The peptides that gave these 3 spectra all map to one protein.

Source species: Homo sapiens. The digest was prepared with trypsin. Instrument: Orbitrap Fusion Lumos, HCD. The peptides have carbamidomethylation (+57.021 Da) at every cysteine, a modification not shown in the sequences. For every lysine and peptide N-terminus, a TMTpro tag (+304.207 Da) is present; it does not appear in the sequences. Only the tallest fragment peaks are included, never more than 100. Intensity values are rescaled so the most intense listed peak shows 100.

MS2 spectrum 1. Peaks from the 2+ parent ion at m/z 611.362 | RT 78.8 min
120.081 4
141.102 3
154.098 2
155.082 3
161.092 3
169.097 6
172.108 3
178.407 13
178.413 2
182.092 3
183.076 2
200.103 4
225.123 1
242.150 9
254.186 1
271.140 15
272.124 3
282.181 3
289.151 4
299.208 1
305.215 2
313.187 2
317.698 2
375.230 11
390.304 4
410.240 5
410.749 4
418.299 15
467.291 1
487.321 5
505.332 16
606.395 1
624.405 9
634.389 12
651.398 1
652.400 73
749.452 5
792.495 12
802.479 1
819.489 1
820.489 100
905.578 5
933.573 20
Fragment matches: 120.081 (imm F) | 141.102 (int PA-CO) | 161.092 (y2) | 169.097 (int PA) | 172.108 (int QA-CO) | 200.103 (int QA) | 242.150 (int IQ) | 271.140 (y3-H2O) | 272.124 (y3-NH3) | 282.181 (int PAI) | 289.151 (y3) | 305.215 (cleaved tag) | 313.187 (int AIQ) | 390.304 (a1) | 410.240 (int PAIQ) | 418.299 (b1) | 487.321 (b2-H2O) | 505.332 (b2) | 624.405 (a3) | 634.389 (b3-H2O) | 652.400 (b3) | 749.452 (b4) | 792.495 (a5) | 802.479 (b5-H2O) | 820.489 (b5) | 905.578 (a6) | 933.573 (b6)
Ranked matches:
- ISFPAIQAA - very strong, 99%

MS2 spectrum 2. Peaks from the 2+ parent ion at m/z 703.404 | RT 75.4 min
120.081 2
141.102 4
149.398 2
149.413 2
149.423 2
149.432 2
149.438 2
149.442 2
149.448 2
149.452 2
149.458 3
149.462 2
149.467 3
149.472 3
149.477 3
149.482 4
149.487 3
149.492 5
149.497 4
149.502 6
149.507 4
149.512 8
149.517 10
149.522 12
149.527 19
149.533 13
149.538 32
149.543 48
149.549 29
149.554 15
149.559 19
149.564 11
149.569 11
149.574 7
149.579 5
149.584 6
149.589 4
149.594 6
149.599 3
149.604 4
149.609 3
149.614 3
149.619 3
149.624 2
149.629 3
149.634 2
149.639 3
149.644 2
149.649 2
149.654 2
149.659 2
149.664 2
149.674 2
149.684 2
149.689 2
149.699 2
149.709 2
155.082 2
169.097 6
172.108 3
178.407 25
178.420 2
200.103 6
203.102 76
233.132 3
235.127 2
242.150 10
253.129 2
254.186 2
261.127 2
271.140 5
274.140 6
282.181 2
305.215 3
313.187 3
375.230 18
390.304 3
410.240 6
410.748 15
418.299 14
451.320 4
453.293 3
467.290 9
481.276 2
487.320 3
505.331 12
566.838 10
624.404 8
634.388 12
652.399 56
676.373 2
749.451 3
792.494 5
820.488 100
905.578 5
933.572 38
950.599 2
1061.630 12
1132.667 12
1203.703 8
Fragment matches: 120.081 (imm F) | 141.102 (int PA-CO) | 169.097 (int PA) | 172.108 (int QA-CO) | 200.103 (int QA) | 203.102 (y2) | 242.150 (int IQ) | 271.140 (int QAA) | 274.140 (y3) | 282.181 (int PAI) | 305.215 (cleaved tag) | 313.187 (int AIQ) | 390.304 (a1) | 410.240 (int PAIQ) | 418.299 (b1) | 481.276 (int PAIQA) | 487.320 (b2-H2O) | 505.331 (b2) | 624.404 (a3) | 634.388 (b3-H2O) | 652.399 (b3) | 749.451 (b4) | 792.494 (a5) | 820.488 (b5) | 905.578 (a6) | 933.572 (b6) | 1061.630 (b7) | 1132.667 (b8) | 1203.703 (b9)
Ranked matches:
- ISFPAIQAAPS - very strong, 99%

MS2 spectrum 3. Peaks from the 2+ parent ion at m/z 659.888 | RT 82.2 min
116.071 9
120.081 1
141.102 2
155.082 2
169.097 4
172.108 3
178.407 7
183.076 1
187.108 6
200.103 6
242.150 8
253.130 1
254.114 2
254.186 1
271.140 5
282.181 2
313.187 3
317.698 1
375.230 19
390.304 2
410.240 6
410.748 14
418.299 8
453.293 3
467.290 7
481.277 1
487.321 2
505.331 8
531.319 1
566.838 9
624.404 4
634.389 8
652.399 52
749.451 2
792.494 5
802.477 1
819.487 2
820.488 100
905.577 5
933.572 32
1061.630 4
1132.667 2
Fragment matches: 116.071 (y1) | 120.081 (imm F) | 169.097 (y2-H2O) | 172.108 (int QA-CO) | 187.108 (y2) | 200.103 (int QA) | 242.150 (int IQ) | 271.140 (int QAA) | 282.181 (int PAI) | 313.187 (int AIQ) | 390.304 (a1) | 410.240 (int PAIQ) | 418.299 (b1) | 481.277 (int PAIQA) | 487.321 (b2-H2O) | 505.331 (b2) | 624.404 (a3) | 634.389 (b3-H2O) | 652.399 (b3) | 749.451 (b4) | 792.494 (a5) | 802.477 (b5-H2O) | 820.488 (b5) | 905.577 (a6) | 933.572 (b6) | 1061.630 (b7) | 1132.667 (b8)
Ranked matches:
- ISFPAIQAAP - very strong, 99%

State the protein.
Tryptophan--tRNA ligase, cytoplasmic (WARS1, P23381).

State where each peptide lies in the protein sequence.
ISFPAIQAA (278-286), ISFPAIQAAP (278-287), ISFPAIQAAPS (278-288).

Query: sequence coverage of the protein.
Together they cover 11 out of 471 residues (2%).